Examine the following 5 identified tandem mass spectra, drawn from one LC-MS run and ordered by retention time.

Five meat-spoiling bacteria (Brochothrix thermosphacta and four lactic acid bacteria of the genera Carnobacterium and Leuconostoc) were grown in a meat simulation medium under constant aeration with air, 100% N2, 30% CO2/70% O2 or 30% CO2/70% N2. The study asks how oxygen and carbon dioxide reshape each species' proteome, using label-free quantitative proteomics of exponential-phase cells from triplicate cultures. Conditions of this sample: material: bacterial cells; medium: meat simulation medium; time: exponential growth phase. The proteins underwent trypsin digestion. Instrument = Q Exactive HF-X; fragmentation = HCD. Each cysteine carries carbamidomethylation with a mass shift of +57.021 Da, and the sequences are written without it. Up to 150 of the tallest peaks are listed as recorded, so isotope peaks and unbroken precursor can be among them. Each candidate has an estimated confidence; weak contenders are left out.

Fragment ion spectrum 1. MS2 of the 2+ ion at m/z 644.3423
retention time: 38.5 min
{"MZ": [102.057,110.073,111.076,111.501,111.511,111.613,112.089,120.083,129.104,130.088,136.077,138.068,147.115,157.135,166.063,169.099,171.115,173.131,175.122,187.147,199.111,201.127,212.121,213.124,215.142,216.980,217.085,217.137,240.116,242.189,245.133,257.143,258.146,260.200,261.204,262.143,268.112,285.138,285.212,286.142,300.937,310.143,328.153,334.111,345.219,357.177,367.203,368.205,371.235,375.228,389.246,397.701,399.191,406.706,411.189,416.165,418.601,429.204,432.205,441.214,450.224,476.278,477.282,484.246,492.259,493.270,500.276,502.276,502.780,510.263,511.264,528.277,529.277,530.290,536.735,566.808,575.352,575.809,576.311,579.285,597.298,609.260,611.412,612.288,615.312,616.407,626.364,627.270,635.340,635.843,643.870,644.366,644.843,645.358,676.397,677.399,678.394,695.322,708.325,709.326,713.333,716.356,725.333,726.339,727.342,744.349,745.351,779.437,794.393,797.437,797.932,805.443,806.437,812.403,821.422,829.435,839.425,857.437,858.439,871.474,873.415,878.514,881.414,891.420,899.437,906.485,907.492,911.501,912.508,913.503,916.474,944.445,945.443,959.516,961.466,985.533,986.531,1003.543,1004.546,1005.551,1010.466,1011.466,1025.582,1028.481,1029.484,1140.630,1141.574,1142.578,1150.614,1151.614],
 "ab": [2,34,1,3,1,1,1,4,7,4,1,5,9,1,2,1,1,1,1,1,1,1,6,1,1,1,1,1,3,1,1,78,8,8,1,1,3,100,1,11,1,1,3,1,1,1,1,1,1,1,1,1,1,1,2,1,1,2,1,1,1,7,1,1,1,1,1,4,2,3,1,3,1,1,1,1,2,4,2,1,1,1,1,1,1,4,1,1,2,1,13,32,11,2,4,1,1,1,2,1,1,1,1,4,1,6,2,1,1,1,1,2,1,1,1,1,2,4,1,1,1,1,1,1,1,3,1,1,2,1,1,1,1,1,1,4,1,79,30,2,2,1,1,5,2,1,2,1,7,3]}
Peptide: HFPTETVSEIK
Certainty: confident, 99%
Precursor mass error: +15.0 ppm
Bonds covered: 10 of 10
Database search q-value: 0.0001
Protein match: Pitrilysin family protein (RAK27_06500, A0AAW9K7N5)
Protein's organism: Carnobacterium maltaromaticum
Peak annotations: imm. E 102.06; imm. H 110.07; imm. H isotope 111.08; imm. F 120.08; y1-H2O 129.10; y1-NH3 130.09; y1 147.12; int(PT-CO) 171.12; int(TV-CO) 173.13; int(PT) 199.11; int(TV) 201.13; int(SE) 217.09; int(FP-CO) 217.14; y2-H2O 242.19; int(FP) 245.13; a2 257.14; a2 isotope 258.15; y2 260.20; y2 isotope 261.20; b2 285.14; b2 isotope 286.14; int(PTE-H2O) 310.14; int(PTE) 328.15; y3-H2O 371.24; y3 389.25; b7-H2O^2 397.70; b7^2 406.71; int(PTET) 429.20; b8-H2O^2 441.21; b8^2 450.22; y4 476.28; y4 isotope 477.28; y9-H2O^2 493.27; y9^2 502.28; y9^2 isotope 502.78; int(PTETV) 528.28; int(PTETV) isotope 529.28; y10-H2O^2 566.81; y5 575.35; y10^2 575.81; y10^2 isotope 576.31; b5 612.29; parent-H2O^2 635.34; parent-H2O^2 isotope 635.84; y6 676.40; y6 isotope 677.40; b6-H2O 695.32; b6 713.33; b7-H2O 794.39; y7 805.44; b7 812.40; b8 899.44; y8 906.49; y8 isotope 907.49; y9-H2O 985.53; y9-H2O isotope 986.53; y9 1003.54; y9 isotope 1004.55; y9 2nd isotope 1005.55; b9-H2O 1010.47; b9-H2O isotope 1011.47; b9 1028.48; b9 isotope 1029.48; b10 1141.57; b10 isotope 1142.58; y10 1150.61; y10 isotope 1151.61

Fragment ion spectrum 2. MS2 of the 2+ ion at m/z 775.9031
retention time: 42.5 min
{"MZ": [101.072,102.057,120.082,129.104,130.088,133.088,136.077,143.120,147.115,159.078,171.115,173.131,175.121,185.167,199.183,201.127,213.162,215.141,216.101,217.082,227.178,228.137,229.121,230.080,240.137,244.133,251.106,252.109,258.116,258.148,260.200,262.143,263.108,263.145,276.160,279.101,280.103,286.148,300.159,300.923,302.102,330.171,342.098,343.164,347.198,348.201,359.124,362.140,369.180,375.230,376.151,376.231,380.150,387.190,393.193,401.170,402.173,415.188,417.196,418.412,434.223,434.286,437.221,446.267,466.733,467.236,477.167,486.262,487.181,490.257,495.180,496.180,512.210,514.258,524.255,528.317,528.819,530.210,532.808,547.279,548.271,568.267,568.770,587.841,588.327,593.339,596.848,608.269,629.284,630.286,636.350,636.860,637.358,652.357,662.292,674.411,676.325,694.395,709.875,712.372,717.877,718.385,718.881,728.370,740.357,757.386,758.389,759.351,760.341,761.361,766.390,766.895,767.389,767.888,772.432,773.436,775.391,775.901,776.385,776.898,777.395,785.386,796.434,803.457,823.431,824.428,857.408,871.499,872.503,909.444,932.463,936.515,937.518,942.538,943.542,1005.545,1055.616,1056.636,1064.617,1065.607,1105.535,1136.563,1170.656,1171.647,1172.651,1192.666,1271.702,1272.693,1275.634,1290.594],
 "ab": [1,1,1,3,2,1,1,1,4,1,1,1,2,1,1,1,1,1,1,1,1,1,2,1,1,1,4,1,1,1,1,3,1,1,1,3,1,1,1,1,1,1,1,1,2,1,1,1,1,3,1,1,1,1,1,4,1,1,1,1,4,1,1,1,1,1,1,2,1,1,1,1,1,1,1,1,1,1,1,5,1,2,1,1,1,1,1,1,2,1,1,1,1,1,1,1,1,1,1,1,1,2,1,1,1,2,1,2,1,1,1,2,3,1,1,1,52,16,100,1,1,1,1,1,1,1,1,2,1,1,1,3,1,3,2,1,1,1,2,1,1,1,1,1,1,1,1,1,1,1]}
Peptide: DNEQKLETFVAEK
Certainty: confident, 99%
Precursor mass error: +18.8 ppm
Bonds covered: 12 of 12
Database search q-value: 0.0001
Protein match: Glycosyl hydrolase family 8 (RAK27_11135, A0AAW9JX64)
Protein's organism: Carnobacterium maltaromaticum
Peak annotations: imm. Q 101.07; imm. E 102.06; imm. F 120.08; y1-H2O 129.10; y1-NH3 130.09; y1 147.12; b2 230.08; y2-H2O 258.15; y2 276.16; int(VAE) 300.16; y3-NH3 330.17; b3-NH3 342.10; y3 347.20; y3 isotope 348.20; b3 359.12; y4 446.27; b4 487.18; y9^2 532.81; y10-H2O^2 587.84; y10-NH3^2 588.33; y5 593.34; y10^2 596.85; y11-H2O^2 652.36; y12-NH3^2 709.88; y12^2 718.39; y12^2 isotope 718.88; b6 728.37; parent-H2O^2 766.90; parent-NH3^2 767.39; parent-NH3^2 isotope 767.89; parent^2 775.90; y7 823.43; y7 isotope 824.43; b7 857.41; y8 936.52; y8 isotope 937.52; y9 1064.62; b9 1105.54; y10 1192.67; b11 1275.63

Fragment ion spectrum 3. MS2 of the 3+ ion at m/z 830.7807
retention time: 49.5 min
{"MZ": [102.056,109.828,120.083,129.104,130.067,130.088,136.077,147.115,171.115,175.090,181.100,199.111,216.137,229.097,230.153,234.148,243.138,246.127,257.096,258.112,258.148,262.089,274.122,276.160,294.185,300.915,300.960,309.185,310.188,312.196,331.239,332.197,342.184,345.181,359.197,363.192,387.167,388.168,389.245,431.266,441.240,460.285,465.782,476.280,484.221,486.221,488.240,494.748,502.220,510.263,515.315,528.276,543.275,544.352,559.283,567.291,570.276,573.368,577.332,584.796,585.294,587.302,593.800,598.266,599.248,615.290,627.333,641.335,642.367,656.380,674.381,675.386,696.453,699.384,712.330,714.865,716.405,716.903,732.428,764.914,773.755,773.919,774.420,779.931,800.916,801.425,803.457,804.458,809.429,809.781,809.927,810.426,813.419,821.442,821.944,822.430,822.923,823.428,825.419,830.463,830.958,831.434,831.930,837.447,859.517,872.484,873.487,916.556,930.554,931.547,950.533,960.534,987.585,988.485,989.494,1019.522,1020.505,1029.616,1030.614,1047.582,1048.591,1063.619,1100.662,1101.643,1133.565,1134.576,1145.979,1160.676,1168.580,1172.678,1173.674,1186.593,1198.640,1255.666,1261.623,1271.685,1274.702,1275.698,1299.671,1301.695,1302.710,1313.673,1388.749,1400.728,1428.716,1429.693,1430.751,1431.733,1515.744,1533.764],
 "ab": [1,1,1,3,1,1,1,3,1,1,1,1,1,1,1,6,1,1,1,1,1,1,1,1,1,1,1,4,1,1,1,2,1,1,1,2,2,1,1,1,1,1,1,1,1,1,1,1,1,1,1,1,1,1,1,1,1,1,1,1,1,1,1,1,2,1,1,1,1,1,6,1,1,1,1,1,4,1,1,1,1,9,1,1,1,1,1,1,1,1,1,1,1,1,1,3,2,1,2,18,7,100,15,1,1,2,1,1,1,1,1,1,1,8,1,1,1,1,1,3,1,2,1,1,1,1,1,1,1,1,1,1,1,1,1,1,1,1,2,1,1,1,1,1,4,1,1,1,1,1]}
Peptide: KLVAQGVYAVAEGANM[Oxidation]PSDLEAIK
Certainty: fairly confident, 90%
Precursor mass error: +14.7 ppm
Bonds covered: 13 of 23
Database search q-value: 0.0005
Protein match: Glutamate dehydrogenase (gdhA, A0AAW9K6Q1)
Protein's organism: Carnobacterium maltaromaticum
Peak annotations: imm. E 102.06; y1-H2O 129.10; y1-NH3 130.09; imm. Y 136.08; y1 147.12; y3 331.24; y4 460.29; b9^2 465.78; y9^2 510.26; b10^2 515.32; y10^2 567.29; y5 573.37; y11-H2O^2 593.80; b7 696.45; b16-H2O^2 800.92; b16-H2O^2 isotope 801.43; b16^2 809.93; b16^2 isotope 810.43; b8 859.52; y8 872.48; y8 isotope 873.49; b9 930.55; y9 1019.52; b10 1029.62; b10 isotope 1030.61; b11 1100.66; y10 1133.57; y10 isotope 1134.58; y11-H2O 1186.59; y12 1261.62
Apparently also in the isolation window: DDRPDLLYPTLESK (2+), giving y2 234.15; y3 363.19; b3 387.17; y4 476.28; b4 484.22; b5 599.25; y6 674.38; b7 825.42; y7 837.45; y8 950.53; b8 988.49; y9 1063.62; y11 1275.70; b11 1299.67; b12 1428.72; b13 1515.74

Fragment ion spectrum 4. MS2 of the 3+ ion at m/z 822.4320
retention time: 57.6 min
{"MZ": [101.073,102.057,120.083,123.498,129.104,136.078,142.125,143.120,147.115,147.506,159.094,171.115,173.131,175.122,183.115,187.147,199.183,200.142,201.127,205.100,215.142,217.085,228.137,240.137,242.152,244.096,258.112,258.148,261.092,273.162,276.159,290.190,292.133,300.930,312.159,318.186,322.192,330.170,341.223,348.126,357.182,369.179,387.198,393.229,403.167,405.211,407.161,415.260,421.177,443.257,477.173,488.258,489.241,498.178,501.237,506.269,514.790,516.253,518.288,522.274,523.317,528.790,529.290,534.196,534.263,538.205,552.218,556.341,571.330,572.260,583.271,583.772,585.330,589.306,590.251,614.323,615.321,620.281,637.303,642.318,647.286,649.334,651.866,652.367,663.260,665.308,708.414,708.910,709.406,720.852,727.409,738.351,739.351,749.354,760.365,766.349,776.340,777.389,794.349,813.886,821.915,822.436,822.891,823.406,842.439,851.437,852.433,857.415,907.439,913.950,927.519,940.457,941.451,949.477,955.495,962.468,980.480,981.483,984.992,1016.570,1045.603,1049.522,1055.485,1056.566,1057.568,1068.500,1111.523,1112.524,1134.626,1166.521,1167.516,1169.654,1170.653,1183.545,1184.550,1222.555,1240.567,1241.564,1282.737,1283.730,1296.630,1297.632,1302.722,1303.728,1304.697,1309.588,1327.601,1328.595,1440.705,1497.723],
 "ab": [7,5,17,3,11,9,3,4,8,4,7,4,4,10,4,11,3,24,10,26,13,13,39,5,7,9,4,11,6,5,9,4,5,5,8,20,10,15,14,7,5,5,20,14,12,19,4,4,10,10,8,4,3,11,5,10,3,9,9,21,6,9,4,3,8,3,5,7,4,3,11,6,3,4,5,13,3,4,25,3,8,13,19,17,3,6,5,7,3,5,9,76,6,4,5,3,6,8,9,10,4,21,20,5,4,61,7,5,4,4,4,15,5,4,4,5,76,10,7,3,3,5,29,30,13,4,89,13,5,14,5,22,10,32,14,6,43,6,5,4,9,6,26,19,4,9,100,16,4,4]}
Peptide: LTDLLKENELIQDYQMIEEK
Certainty: confident, 99%
Precursor mass error: +13.6 ppm
Bonds covered: 15 of 19
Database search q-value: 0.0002
Protein match: YlbF family regulator (RAK27_06450, A0AAW9JRZ7)
Protein's organism: Carnobacterium maltaromaticum
Peak annotations: imm. Q 101.07; imm. E 102.06; y1-H2O 129.10; imm. Y 136.08; y1 147.12; a2 187.15; b2 215.14; y2-H2O 258.15; y2 276.16; b3-H2O 312.16; b3 330.17; int(NEL) 357.18; int(QDY) 407.16; a4 415.26; b4 443.26; int(KENE) 501.24; y4 518.29; b9^2 528.79; b9^2 isotope 529.29; int(DYQM) 538.21; b5 556.34; y9-H2O^2 583.27; y9-H2O^2 isotope 583.77; b10^2 585.33; y5 649.33; y6-NH3 760.37; y6 777.39; parent^3 822.44; b8 927.52; y7 940.46; y8 1055.49; b9 1056.57; b9 isotope 1057.57; y9-NH3 1166.52; y9-NH3 isotope 1167.52; b10 1169.65; b10 isotope 1170.65; y9 1183.55; y9 isotope 1184.55; b11 1282.74; b11 isotope 1283.73; y10 1296.63; y10 isotope 1297.63
Apparently also in the isolation window: FGISEMEITDEAFR (2+), giving y1 175.12; b2 205.10; b3 318.19; y2 322.19; y3 393.23; y4 522.27; b5 534.26; y5 637.30; b6 665.31; y6 738.35; b7 794.35; y7 851.44; b8 907.44; y8 980.48; y9 1111.52; y10 1240.57; y11 1327.60

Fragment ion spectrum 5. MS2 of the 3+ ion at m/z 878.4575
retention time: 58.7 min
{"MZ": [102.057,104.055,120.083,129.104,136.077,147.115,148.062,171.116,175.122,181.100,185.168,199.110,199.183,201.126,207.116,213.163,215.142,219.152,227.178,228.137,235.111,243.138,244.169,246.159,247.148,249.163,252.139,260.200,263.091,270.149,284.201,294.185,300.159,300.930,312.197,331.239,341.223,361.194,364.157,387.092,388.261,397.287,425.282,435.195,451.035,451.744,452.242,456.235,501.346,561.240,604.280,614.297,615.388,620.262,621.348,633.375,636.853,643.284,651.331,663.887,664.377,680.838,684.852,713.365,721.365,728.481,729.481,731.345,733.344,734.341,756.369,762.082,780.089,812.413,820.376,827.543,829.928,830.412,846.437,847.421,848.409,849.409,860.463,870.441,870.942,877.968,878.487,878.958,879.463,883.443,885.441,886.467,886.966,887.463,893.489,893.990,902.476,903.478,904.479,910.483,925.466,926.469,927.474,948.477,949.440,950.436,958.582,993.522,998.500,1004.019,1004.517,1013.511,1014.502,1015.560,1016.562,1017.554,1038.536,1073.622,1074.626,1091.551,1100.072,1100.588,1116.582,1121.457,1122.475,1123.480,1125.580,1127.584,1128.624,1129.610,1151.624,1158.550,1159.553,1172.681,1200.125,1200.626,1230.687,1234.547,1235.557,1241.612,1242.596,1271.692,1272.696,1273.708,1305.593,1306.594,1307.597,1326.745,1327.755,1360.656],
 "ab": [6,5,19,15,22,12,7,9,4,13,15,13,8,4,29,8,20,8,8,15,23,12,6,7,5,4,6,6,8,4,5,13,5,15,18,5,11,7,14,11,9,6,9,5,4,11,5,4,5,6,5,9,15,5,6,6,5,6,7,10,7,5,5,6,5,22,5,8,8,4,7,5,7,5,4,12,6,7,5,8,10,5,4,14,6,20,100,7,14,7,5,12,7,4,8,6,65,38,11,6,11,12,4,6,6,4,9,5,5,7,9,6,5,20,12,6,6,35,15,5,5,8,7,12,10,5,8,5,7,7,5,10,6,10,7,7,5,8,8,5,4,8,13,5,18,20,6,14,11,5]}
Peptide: AYEANDAIKNGANEVDMVINIGALK
Certainty: confident, 99%
Precursor mass error: +12.9 ppm
Bonds covered: 15 of 24
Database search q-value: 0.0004
Protein match: Deoxyribose-phosphate aldolase (deoC, A0AAW9JNJ1)
Protein's organism: Carnobacterium maltaromaticum
Peak annotations: imm. E 102.06; imm. M 104.06; y1-H2O 129.10; imm. Y 136.08; y1 147.12; a2 207.12; b2 235.11; y2 260.20; int(DAI) 300.16; y3 331.24; int(INI) 341.22; b3 364.16; y4 388.26; b4 435.20; y5 501.35; y6 615.39; y7 728.48; y7 isotope 729.48; b14^2 731.35; y8 827.54; y17^2 893.49; y17^2 isotope 893.99; y9 958.58; y10 1073.62; y10 isotope 1074.63; y21^2 1100.07; y11 1172.68; y23^2 1200.13; y23^2 isotope 1200.63